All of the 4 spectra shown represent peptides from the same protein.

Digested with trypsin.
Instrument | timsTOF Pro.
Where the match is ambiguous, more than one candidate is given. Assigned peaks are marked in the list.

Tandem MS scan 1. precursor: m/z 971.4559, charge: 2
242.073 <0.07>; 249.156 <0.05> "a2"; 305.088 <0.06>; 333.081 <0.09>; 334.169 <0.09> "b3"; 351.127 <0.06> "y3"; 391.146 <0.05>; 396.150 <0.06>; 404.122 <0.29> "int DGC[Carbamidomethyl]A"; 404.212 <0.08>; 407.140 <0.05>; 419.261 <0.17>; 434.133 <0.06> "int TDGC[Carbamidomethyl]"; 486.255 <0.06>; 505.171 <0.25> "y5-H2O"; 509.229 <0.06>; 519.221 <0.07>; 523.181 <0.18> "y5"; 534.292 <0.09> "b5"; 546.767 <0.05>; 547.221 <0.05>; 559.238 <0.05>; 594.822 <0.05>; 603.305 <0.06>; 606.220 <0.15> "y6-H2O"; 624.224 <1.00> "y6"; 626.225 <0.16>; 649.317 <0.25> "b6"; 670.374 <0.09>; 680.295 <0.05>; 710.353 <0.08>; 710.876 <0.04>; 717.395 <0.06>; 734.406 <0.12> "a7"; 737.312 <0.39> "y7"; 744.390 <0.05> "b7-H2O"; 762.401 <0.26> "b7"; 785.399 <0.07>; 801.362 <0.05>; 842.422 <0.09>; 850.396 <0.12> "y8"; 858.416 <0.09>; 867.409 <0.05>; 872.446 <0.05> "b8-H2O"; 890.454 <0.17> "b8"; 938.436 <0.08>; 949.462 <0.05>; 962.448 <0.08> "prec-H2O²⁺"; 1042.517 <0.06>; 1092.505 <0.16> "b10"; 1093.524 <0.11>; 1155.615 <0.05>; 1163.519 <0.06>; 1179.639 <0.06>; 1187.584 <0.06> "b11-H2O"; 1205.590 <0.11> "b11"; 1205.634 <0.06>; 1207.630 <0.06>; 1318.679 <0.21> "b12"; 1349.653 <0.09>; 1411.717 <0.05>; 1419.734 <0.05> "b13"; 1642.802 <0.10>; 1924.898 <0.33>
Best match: YLGISDLQDSLLTDGC[Carbamidomethyl]AT
How sure: 99%

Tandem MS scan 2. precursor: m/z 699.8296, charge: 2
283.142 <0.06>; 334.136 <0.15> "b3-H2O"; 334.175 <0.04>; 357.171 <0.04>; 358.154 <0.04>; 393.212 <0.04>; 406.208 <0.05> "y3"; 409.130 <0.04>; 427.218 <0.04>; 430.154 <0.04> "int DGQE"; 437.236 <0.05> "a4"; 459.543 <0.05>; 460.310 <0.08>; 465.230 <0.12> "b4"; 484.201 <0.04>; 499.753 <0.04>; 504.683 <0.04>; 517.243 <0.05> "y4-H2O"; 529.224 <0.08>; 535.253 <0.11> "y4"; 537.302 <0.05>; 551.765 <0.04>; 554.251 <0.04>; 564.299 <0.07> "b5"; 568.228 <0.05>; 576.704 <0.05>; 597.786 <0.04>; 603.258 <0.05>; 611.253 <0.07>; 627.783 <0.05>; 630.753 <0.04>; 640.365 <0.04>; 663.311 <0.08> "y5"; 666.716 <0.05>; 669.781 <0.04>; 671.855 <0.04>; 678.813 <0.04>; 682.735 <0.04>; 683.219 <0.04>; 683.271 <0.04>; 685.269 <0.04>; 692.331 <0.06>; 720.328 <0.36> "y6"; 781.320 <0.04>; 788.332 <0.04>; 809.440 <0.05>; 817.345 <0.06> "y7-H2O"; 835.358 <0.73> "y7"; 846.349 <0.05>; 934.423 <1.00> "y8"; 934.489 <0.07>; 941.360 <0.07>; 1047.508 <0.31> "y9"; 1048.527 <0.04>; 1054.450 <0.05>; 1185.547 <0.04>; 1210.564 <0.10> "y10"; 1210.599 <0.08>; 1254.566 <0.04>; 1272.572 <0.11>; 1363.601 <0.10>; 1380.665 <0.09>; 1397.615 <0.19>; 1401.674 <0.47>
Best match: STYIVDGQEC[Carbamidomethyl]VK
How sure: 99%

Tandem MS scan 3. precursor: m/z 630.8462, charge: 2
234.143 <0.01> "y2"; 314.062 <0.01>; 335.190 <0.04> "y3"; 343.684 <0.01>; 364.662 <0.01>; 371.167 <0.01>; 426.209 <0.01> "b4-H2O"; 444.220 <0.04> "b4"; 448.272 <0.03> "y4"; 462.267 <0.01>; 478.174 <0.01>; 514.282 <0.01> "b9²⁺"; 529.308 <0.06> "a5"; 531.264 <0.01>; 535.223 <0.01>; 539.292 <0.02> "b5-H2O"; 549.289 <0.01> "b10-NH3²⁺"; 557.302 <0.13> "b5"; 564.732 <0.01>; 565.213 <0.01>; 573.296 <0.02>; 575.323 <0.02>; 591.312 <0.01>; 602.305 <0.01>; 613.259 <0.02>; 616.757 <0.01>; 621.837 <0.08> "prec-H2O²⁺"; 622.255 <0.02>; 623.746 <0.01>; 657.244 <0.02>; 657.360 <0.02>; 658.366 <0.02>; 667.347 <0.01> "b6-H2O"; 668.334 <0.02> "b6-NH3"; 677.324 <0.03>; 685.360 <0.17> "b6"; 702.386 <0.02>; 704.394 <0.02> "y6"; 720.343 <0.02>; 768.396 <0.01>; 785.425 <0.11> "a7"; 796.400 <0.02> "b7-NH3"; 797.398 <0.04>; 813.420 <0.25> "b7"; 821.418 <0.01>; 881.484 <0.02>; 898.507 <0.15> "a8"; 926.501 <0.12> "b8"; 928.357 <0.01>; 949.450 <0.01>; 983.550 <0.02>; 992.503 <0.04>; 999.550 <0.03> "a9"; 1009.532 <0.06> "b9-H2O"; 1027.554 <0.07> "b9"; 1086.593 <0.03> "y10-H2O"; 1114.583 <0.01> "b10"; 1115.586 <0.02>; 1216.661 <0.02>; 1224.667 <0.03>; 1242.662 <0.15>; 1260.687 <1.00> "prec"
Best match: RAESLQQITSK
How sure: 99%

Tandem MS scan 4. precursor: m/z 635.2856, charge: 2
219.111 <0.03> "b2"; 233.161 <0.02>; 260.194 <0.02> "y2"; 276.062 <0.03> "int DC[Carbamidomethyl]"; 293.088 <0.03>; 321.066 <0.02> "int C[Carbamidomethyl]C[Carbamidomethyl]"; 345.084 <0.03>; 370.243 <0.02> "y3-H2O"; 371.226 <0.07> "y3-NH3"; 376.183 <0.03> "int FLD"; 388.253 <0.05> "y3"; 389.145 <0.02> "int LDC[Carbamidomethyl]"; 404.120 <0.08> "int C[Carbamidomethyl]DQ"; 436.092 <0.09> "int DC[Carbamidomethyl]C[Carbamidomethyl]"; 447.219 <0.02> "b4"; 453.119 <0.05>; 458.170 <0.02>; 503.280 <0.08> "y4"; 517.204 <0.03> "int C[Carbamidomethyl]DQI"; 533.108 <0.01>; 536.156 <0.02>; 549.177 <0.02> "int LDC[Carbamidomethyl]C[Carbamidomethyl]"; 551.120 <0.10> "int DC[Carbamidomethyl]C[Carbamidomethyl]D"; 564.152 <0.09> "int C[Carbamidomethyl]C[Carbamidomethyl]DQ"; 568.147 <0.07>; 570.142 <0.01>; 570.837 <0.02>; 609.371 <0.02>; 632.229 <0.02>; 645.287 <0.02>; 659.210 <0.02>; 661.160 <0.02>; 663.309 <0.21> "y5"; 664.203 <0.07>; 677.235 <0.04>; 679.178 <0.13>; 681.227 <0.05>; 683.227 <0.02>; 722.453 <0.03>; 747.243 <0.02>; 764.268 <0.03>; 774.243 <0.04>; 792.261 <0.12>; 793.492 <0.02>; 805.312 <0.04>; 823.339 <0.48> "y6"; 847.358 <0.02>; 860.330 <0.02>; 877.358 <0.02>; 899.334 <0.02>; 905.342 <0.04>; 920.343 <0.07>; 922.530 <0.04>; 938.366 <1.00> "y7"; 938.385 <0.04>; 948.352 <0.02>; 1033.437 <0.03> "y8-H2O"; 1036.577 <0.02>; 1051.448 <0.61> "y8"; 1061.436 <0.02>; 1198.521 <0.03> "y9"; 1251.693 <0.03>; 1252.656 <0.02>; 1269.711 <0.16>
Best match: AFLDC[Carbamidomethyl]C[Carbamidomethyl]DQIK
How sure: 99%

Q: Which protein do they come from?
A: Complement C3 (LOC113049641, A0A6P6K6U1, Carassius auratus).